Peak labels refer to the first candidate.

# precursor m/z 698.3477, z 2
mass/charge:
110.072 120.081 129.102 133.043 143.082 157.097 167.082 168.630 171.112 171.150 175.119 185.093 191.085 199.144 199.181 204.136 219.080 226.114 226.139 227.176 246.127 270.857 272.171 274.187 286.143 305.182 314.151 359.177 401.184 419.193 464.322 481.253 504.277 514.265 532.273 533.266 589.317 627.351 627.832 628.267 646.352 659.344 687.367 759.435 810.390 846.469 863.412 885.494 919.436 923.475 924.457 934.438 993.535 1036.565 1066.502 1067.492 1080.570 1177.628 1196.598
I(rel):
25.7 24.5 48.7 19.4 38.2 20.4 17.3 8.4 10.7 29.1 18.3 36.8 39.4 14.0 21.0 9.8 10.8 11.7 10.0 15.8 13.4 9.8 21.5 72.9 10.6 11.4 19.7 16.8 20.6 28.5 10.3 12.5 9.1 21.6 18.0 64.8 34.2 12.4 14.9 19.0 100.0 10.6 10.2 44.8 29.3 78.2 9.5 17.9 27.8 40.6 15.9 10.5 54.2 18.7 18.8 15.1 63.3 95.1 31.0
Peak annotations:
  646.35 y6
  1177.63 y11
  846.47 y8
  274.19 y2
  533.27 y5
  1080.57 y10
  993.54 y9
  759.44 y7
  191.09 a2
  185.09 PS internal
  589.32 y11^2+
  419.19 PSFS internal
  120.08 immonium F
  199.18 IL-28 internal
  157.10 PS-28 internal
  175.12 y1
  532.27 y10-17^2+
  167.08 PS-18 internal
  227.18 IL internal
  219.08 b2
  171.11 LG internal
Best candidate: SMPSFSILGSDVR (confidence 99%)
Mods: none; Formula: C60H98N16O20S; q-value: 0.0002; From protein: Apolipoprotein B-100 (APOB, P04114); Location: 3279-3291; Termini: one end was not made by the enzyme; Order not shown by the fragments: S1-M2, G9-D11

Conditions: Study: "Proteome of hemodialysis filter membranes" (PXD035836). Sample species: Homo sapiens. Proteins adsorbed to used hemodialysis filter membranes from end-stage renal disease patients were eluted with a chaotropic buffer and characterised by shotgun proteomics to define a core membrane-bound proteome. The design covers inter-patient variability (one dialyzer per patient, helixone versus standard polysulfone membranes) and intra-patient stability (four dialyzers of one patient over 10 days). Experimental condition: material: hemodialysis membrane eluate; clinical group: end stage renal disease; treatment: hemodialysis; extract: chaotropic buffer elution; time: day 5; method: Orbitrap Exploris 480 with FAIMS. Cleaved with trypsin. The experiment used HCD for fragmentation.